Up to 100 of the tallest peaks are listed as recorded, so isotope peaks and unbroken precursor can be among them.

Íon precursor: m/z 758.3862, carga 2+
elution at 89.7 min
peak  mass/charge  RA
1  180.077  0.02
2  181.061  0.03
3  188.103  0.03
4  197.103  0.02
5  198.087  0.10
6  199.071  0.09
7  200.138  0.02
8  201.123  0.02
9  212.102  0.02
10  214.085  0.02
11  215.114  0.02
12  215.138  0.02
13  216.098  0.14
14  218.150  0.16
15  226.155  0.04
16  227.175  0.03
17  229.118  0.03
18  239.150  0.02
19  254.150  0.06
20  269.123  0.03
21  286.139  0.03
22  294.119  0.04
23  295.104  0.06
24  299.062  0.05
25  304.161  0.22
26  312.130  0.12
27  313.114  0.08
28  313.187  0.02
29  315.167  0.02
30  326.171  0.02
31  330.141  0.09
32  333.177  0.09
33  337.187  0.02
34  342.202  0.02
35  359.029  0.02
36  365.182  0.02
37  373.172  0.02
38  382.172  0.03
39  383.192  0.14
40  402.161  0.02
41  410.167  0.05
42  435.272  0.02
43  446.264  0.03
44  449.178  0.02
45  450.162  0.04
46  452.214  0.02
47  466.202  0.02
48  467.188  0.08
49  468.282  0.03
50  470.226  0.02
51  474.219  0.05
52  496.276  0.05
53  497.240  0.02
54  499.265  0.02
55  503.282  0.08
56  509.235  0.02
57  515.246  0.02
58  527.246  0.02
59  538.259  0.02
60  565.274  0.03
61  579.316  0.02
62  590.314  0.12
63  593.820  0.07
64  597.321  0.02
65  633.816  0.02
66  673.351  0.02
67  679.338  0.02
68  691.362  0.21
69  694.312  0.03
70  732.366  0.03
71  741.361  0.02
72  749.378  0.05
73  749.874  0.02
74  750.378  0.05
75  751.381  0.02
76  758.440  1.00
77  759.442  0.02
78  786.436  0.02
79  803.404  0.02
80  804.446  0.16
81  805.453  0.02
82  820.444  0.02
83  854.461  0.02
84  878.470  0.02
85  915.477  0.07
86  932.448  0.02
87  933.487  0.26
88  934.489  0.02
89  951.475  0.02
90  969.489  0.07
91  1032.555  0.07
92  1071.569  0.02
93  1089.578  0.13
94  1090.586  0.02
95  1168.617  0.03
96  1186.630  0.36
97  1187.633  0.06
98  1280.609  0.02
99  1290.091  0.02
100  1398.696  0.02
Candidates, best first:
1. QSNPGVEITSGLDAK 0.99
Elemental formula: C63H106N18O25; Mass error: +0.1 ppm; Source protein: Peptidyl-prolyl cis-trans isomerase, PpiC-type (CT0203, Q8KFW7); Location: 70-84; Order not fixed by the main ion series: Q1-S2, A14-K15
Assignments: 218.150 (y2), 333.177 (y3), 446.264 (y4), 503.282 (y5), 590.314 (y6), 691.362 (y7), 804.446 (y8), 933.487 (y9), 1032.555 (y10), 1089.578 (y11), 1186.630 (y12), 593.820 (y12 2+), 216.098 (b2), 330.141 (b3), 200.138 (y2-H2O), 201.123 (y2-NH3), 315.167 (y3-H2O), 673.351 (y7-H2O), 786.436 (y8-H2O), 915.477 (y9-H2O), 1071.569 (y11-H2O), 1168.617 (y12-H2O), 198.087 (b2-H2O), 199.071 (b2-NH3), 312.130 (b3-H2O), 313.114 (b3-NH3), 410.167 (b4-NH3), 466.202 (b5-H2O), 467.188 (b5-NH3), 565.274 (b6-H2O), 694.312 (b7-H2O), 1280.609 (b13-H2O), 188.103 (a2), 749.378 (precursor-H2O 2+), 212.102 (int NP), 215.138 (int IT), 229.118 (int VE), 254.150 (int PGV), 269.123 (int NPG), 286.139 (int GVE), 342.202 (int VEI), 373.172 (int SGLD), 383.192 (int PGVE), 496.276 (int PGVEI), 597.321 (int PGVEIT), 749.874 (precursor-H2O 2+ M+1), 805.453 (y8 M+1), 934.489 (y9 M+1), 1090.586 (y11 M+1), 1187.633 (y12 M+1)

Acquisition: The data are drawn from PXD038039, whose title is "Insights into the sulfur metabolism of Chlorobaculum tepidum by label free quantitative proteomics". Origin (species): Chlorobaculum tepidum TLS. The sample: material: whole cell lysate; time: 20 hours post incubation. Protein cleavage by trypsin. Precursor fragmentation: HCD.